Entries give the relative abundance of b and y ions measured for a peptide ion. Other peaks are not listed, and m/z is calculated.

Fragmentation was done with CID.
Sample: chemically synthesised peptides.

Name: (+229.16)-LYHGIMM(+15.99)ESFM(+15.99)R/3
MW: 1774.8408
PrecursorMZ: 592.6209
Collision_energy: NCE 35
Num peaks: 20
322.154 333 y2
350.703 999 b4++
407.245 777 b5++
416.670 55 y6++
469.223 111 y3
472.765 500 b6++
482.190 222 y7++
506.318 333 b2
546.283 389 b7++
556.255 333 y4
567.243 111 y9++
610.804 222 b8++
643.377 389 b3
654.320 111 b9++
685.297 278 y5
700.398 278 b4
801.372 166 b11++
813.482 166 b5
832.333 278 y6
963.373 333 y7

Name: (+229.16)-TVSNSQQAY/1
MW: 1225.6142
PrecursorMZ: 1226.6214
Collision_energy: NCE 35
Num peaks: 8
430.286 100 b2
517.318 60 b3
631.361 120 b4
718.393 140 b5
846.452 360 b6
896.411 10 y8
974.510 799 b7
1045.548 999 b8

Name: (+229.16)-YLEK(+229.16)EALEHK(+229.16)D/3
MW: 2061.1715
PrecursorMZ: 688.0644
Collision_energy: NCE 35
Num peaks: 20
314.684 118 y3++
393.234 118 b1
471.266 59 y6++
491.303 294 y2
496.813 118 b4++
506.318 764 b2
535.788 59 y7++
561.334 647 b5++
596.853 764 b6++
628.362 588 y3
635.360 470 b3
653.395 588 b7++
714.417 353 y8++
717.916 999 b8++
757.404 294 y4
778.938 176 y9++
786.445 353 b9++
835.480 353 y10++
870.488 176 y5
941.525 176 y6

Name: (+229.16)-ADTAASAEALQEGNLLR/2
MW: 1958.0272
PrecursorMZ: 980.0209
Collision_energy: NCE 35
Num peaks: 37
301.207 70 b1
401.287 30 y3
416.234 829 b2
471.772 110 y8++
507.291 40 y9++
515.330 40 y4
517.282 250 b3
572.352 659 y5
588.319 509 b4
607.330 10 y11++
650.846 10 y12++
659.356 509 b5
686.365 10 y13++
701.394 190 y6
721.884 10 y14++
746.388 290 b6
817.425 220 b7
829.453 350 y7
829.921 70 y16++
942.537 270 y8
946.468 999 b8
1013.574 679 y9
1017.505 320 b9
1130.589 410 b10
1142.616 410 y10
1213.654 320 y11
1258.648 250 b11
1300.686 619 y12
1371.723 529 y13
1387.690 669 b12
1442.760 280 y14
1444.712 60 b13
1543.807 969 y15
1558.755 80 b14
1658.834 190 y16
1671.839 70 b15
1784.923 160 b16

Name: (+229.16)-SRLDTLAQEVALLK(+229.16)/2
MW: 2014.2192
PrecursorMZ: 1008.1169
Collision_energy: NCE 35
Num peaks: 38
317.202 50 b1
376.276 470 y1
473.303 120 b2
489.360 300 y2
515.329 30 y7++
557.825 40 b8++
586.387 80 b3
602.444 200 y3
607.390 150 y9++
622.346 90 b9++
657.913 30 y10++
671.880 150 b10++
673.481 260 y4
701.414 879 b4
707.399 270 b11++
715.427 30 y11++
763.941 190 b12++
771.969 20 y12++
772.549 200 y5
802.462 100 b5
820.483 130 b13++
850.019 110 y13++
901.592 200 y6
915.546 140 b6
986.583 470 b7
1029.651 130 y7
1100.688 150 y8
1114.642 210 b8
1213.772 150 y9
1243.684 280 b9
1314.819 999 y10
1342.753 180 b10
1413.790 240 b11
1429.846 50 y11
1526.874 250 b12
1542.930 80 y12
1639.958 410 b13
1699.031 10 y13

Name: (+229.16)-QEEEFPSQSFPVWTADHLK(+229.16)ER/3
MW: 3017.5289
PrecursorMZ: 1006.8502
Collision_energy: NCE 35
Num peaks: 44
331.213 42 y3++
358.229 56 b1
456.285 422 y5++
487.271 169 b2
513.798 42 y6++
549.317 28 y7++
599.841 56 y8++
616.314 169 b3
661.419 113 y3
692.880 127 y9++
742.415 70 y10++
745.357 478 b4
774.503 113 y4
790.941 324 y11++
864.475 338 y12++
892.425 999 b5
907.991 127 y13++
911.562 492 y5
972.020 225 y14++
989.478 338 b6
1015.536 42 y15++
1026.589 127 y6
1064.063 225 y16++
1076.510 113 b7
1097.626 169 y7
1123.024 70 b17++
1137.597 239 y17++
1179.566 84 b18++
1198.674 253 y8
1202.118 113 y18++
1204.568 141 b8
1266.640 169 y19++
1291.600 141 b9
1331.161 113 y20++
1358.195 42 b19++
1384.753 169 y9
1422.716 310 b20++
1438.669 197 b10
1483.822 42 y10
1535.722 14 b11
1580.875 253 y11
1634.790 56 b12
1814.975 28 y13
1820.869 28 b13

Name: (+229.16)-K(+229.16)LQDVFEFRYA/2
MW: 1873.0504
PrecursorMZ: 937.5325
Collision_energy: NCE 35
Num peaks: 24
409.219 30 y3
416.703 20 y6++
521.837 120 b5++
556.288 979 y4
587.428 410 b1
595.371 150 b6++
644.322 10 y10++
659.892 380 b7++
685.330 60 y5
700.512 170 b2
733.426 340 b8++
811.477 779 b9++
828.571 270 b3
832.399 130 y6
893.009 380 b10++
931.467 170 y7
943.598 999 b4
1042.666 160 b5
1046.494 110 y8
1174.553 90 y9
1189.734 150 b6
1287.637 210 y10
1318.777 579 b7
1465.846 60 b8

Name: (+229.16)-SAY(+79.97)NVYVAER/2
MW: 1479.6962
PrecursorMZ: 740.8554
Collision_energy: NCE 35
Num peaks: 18
304.162 160 y2
317.202 260 b1
368.703 10 y6++
375.199 719 y3
388.239 120 b2
474.267 729 y4
631.269 110 b3
637.330 639 y5
736.399 20 y6
745.312 220 b4
844.380 909 b5
850.442 180 y7
1007.444 899 b6
1093.471 200 y8
1106.512 999 b7
1164.509 500 y9
1177.549 360 b8
1306.592 709 b9

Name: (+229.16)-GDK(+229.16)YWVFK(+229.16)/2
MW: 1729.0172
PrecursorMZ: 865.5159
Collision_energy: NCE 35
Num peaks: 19
376.276 260 y1
402.219 70 b2
486.281 20 y5++
523.344 350 y2
554.813 100 b5++
604.347 110 b6++
622.413 120 y3
664.910 999 y6++
677.882 40 b7++
722.424 50 y7++
759.477 20 b3
808.492 230 y4
922.540 90 b4
971.555 100 y5
1108.619 110 b5
1207.688 120 b6
1328.813 150 y6
1354.756 80 b7
1443.840 60 y7

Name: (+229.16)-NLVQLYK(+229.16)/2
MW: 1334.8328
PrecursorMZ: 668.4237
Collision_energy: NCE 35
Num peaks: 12
344.213 370 b1
376.276 180 y1
457.297 420 b2
539.339 250 y2
556.366 300 b3
652.423 230 y3
684.424 150 b4
780.482 310 y4
797.508 180 b5
879.550 569 y5
960.572 150 b6
992.634 999 y6

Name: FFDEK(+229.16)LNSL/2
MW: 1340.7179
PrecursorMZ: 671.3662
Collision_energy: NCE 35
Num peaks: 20
219.134 40 y2
295.144 60 b2
333.177 70 y3
410.171 90 b3
446.261 60 y4
448.739 30 b5++
466.784 60 y6++
505.281 190 b6++
524.298 90 y7++
539.214 150 b4
562.303 549 b7++
597.832 999 y8++
605.819 729 b8++
803.519 120 y5
896.472 350 b5
932.561 70 y6
1009.556 480 b6
1047.588 160 y7
1123.599 90 b7
1194.657 20 y8

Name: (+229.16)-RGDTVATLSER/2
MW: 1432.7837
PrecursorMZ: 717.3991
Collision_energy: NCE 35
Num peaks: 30
303.166 10 y5++
304.162 100 y2
379.722 20 b5++
386.271 230 b1
388.219 20 y7++
391.194 30 y3
415.240 40 b6++
438.743 20 y8++
443.293 60 b2
465.764 80 b7++
496.256 30 y9++
504.278 50 y4
522.306 70 b8++
524.767 30 y10++
558.320 729 b3
565.822 110 b9++
605.325 60 y5
630.343 290 b10++
659.367 70 b4
676.362 210 y6
758.436 70 b5
775.431 80 y7
829.473 90 b6
876.479 999 y8
930.521 60 b7
991.505 60 y9
1043.605 90 b8
1048.527 360 y10
1130.637 60 b9
1259.679 440 b10

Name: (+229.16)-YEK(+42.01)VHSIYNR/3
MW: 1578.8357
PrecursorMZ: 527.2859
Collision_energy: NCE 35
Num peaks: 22
175.119 40 y1
289.162 10 y2
346.694 130 b3++
393.234 30 b1
395.204 450 y6++
396.229 30 b4++
444.738 30 y7++
452.225 260 y3
464.758 480 b5++
508.274 400 b6++
522.276 699 b2
564.816 60 b7++
565.309 340 y4
594.312 20 y9++
646.348 120 b8++
652.341 999 y5
692.382 350 b3
703.369 220 b9++
789.400 290 y6
791.450 689 b4
888.469 20 y7
928.509 10 b5